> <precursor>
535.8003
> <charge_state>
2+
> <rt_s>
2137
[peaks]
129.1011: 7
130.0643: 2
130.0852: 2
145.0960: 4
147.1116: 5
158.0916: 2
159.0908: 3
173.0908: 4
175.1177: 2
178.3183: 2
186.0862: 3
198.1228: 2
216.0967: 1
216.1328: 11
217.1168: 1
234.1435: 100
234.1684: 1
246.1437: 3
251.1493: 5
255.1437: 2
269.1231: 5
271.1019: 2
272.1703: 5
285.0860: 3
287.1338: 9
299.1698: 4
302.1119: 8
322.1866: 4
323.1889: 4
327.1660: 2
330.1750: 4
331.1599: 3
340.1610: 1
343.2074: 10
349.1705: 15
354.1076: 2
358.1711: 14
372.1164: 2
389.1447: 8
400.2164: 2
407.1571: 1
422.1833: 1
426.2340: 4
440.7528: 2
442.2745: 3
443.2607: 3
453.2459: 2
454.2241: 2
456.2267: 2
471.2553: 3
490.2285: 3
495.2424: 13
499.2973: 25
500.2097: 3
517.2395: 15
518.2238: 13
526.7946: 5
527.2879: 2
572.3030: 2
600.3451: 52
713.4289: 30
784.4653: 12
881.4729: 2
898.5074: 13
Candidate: ATNALTGVAPR (confidence 0.99)
Elemental formula: C45H79N15O15
Share of listed intensity explained: 47%
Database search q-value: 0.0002
Observed mass: 1069.586 Da
Peak identities: 145.0960 a2; 158.0916 y1-NH3; 173.0908 b2; 175.1177 y1; 186.0862 int NA; 216.0967 int TN; 255.1437 y2-NH3; 269.1231 b3-H2O; 272.1703 y2; 287.1338 b3; 299.1698 int NAL; 330.1750 a4; 340.1610 b4-H2O; 343.2074 y3; 358.1711 b4; 400.2164 int TNAL; 440.7528 y9-H2O^2; 442.2745 y4; 443.2607 a5; 453.2459 b5-H2O; 454.2241 b5-NH3; 471.2553 b5; 499.2973 y5; 526.7946 precursor-H2O^2; 527.2879 precursor-NH3^2; 572.3030 b6; 600.3451 y6; 713.4289 y7; 784.4653 y8; 881.4729 y9-NH3; 898.5074 y9

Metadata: The study covers Yarrowia lipolytica and Rhodotorula toruloides. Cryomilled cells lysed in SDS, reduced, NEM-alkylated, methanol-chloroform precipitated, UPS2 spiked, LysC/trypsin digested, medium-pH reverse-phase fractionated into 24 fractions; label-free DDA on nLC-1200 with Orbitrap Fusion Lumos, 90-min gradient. The sample: strain: IFO0880; material: cells; method: label-free data-dependent acquisition, Orbitrap Fusion Lumos. Cleavage enzyme: trypsin. Ion dissociation was performed by HCD.